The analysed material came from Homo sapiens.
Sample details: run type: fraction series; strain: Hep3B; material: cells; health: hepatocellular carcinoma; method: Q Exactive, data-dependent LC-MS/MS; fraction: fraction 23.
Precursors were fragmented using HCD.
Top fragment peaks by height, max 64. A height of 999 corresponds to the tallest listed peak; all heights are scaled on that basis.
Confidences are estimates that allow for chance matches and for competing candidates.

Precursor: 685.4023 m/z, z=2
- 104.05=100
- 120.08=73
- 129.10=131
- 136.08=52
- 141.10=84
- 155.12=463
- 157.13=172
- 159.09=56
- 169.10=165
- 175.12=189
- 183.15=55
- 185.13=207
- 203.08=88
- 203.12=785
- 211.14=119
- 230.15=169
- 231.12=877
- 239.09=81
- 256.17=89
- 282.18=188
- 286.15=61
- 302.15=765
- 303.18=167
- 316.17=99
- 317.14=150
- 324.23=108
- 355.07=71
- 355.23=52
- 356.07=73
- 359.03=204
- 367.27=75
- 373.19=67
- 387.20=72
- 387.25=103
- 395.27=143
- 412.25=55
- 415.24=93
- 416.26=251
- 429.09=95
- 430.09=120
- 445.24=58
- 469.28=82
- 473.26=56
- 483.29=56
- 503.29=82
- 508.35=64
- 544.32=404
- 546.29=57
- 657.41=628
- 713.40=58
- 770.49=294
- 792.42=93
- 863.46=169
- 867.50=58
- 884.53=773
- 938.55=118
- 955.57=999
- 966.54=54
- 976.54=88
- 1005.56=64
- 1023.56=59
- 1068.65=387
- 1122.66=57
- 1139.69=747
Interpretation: VMALANLLQIQR
Estimated probability: 99%
Alternatives: none close
Modifications: none
Molecular formula: C60H108N18O16S
Precursor mass error: -0.8 ppm
Share of listed intensity explained: 69%
Source protein: RNA transcription, translation and transport factor protein (RTRAF, Q9Y224)
Location: 134-145
Measured neutral mass: 1368.790 Da
Fragment matches: {"y_8+": 955.57, "b_2+": 231.12, "a_2+": 203.12, "y_7+": 884.53, "b_3+": 302.15, "y_10+": 1139.69, "y_5+": 657.41, "y_4+": 544.32, "y_9+": 1068.65, "y_6+": 770.49, "y_3+": 416.26, "internal AL": 185.13, "y_1+": 175.12, "internal AL-CO": 157.13, "y_8-NH3+": 938.55, "imm. M": 104.05, "internal MAL": 316.17, "b_4+": 415.24, "internal ALA": 256.17, "internal MA": 203.08, "internal NLLQ": 469.28, "internal MALA": 387.20, "y_2-NH3+": 286.15, "y_7-NH3+": 867.50, "b_7+": 713.40, "y_10-NH3+": 1122.66, "internal LQIQ": 483.29, "internal LANL": 412.25, "internal LLQ": 355.23}